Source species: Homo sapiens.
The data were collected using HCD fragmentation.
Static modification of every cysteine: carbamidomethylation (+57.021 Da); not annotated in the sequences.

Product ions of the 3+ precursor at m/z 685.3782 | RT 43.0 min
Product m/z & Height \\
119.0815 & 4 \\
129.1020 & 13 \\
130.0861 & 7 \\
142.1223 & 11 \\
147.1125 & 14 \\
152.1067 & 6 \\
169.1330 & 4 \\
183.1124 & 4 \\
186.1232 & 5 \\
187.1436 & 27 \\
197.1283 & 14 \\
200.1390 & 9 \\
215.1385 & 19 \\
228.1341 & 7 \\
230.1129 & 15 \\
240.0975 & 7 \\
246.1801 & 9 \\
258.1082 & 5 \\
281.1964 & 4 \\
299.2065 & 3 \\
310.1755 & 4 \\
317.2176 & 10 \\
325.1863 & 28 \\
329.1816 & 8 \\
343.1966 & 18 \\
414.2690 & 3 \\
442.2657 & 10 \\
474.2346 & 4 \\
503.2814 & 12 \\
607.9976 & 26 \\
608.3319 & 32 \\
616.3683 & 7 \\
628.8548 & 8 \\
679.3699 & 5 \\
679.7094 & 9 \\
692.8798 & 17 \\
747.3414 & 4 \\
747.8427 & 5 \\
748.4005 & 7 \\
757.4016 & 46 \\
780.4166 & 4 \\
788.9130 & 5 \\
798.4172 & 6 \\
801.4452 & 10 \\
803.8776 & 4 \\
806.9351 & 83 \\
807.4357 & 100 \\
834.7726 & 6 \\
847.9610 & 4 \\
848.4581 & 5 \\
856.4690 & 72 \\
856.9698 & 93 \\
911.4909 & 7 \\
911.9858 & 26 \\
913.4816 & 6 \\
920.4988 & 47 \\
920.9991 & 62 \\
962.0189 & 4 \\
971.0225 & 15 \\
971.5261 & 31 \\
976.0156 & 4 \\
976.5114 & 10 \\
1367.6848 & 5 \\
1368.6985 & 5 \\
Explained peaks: 628.85 -> y10 2+, 692.88 -> y11 2+ +Q, 757.40 -> y12 2+ +E, 806.94 -> y13 2+ +V, 856.47 -> y14 2+ +V, 920.50 -> y15 2+ +Q, 971.02 -> y16 2+ +T, 215.14 -> b2 +LT, 343.20 -> b3 +Q, 442.27 -> b4 +V, 962.02 -> b16 2+, 748.40 -> y12-H2O 2+, 798.42 -> y13-NH3 2+, 847.96 -> y14-NH3 2+, 911.49 -> y15-H2O 2+, 911.99 -> y15-NH3 2+, 197.13 -> b2-H2O, 325.19 -> b3-H2O, 780.42 -> b7-H2O, 187.14 -> a2, 414.27 -> a4, 679.37 -> p-H2O 3+, 679.71 -> p-NH3 3+, 200.14 -> internal QV-CO, 228.13 -> internal QV, 230.11 -> internal TQ, 240.10 -> internal EQ-H2O, 258.11 -> internal EQ, 329.18 -> internal TQV, 807.44 -> y13 2+ isotope, 848.46 -> y14-NH3 2+ isotope, 856.97 -> y14 2+ isotope, 921.00 -> y15 2+ isotope, 971.53 -> y16 2+ isotope
Suggested sequence: LTQVVEQERQ[+0.9840]ERQALLL
P(correct): 45%
Close rivals: LTQVVEQERQERQ[+0.9840]ALLL, probability 45%; LTQVVEQ[+0.9840]ERQERQALLL, probability 5%
Measured neutral mass: 2053.113 Da